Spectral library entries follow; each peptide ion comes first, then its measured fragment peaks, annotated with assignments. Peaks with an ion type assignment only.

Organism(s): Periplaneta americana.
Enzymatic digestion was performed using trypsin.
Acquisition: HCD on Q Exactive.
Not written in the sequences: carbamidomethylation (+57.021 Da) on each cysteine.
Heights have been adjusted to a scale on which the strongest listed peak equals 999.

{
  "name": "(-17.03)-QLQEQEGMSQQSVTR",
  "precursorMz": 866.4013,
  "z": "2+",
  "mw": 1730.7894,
  "productMz": [993.486, 1122.514, 805.409, 258.109, 353.183, 276.167, 482.225, 462.266, 718.383, 101.071, 590.326, 796.345, 375.234, 225.123],
  "intensity": [999, 895, 576, 563, 547, 445, 272, 251, 174, 173, 170, 166, 132, 107],
  "label": ["y9", "y10", "y7", "int(QE)", "b3", "y2", "b4", "y4", "y6", "imm(Q)", "y5", "b7", "y3", "b2"]
}
ID confidence: confident

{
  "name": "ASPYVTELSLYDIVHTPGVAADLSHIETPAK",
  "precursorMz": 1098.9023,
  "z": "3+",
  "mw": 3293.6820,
  "productMz": [1505.796, 261.124, 136.076, 233.129, 1217.642, 360.192, 1117.578, 1274.184, 419.191, 1046.216, 518.261, 315.202, 391.198, 1338.707, 872.458, 1606.856, 1252.655, 703.367, 590.282, 1174.120, 416.252, 1380.225, 238.119, 753.402, 1743.899, 1181.603, 995.557, 730.346, 490.267, 545.293, 1208.633, 461.242, 256.129, 978.533, 1108.571, 110.071, 1036.042, 843.428, 861.435, 1329.700, 239.113, 500.251, 863.458],
  "intensity": [999, 804, 690, 574, 563, 546, 335, 332, 306, 281, 267, 263, 258, 228, 219, 208, 207, 202, 195, 194, 191, 190, 184, 179, 173, 169, 163, 161, 144, 141, 134, 131, 131, 125, 125, 121, 111, 111, 110, 106, 103, 103, 102],
  "label": ["y15", "int(PY)", "imm(Y)", "int(PY-CO)", "y23++", "int(PYV)", "y21++", "y24++", "b4", "y29+++", "b5", "y3", "a4", "y25++", "y17++", "y16", "y12", "int(PYVTEL)", "int(PYVTE)", "y22++", "y4", "y26-H2O++", "b3-H2O", "y15++", "y17", "y11", "y9", "b7-H2O", "a5", "y5", "y23-H2O++", "int(PYVT)", "b3", "y19++", "y21-H2O++", "imm(H)", "y20++", "b8-H2O", "b8", "y25-H2O++", "int(HT)", "b5-H2O", "y17-H2O++"]
}
ID confidence: confident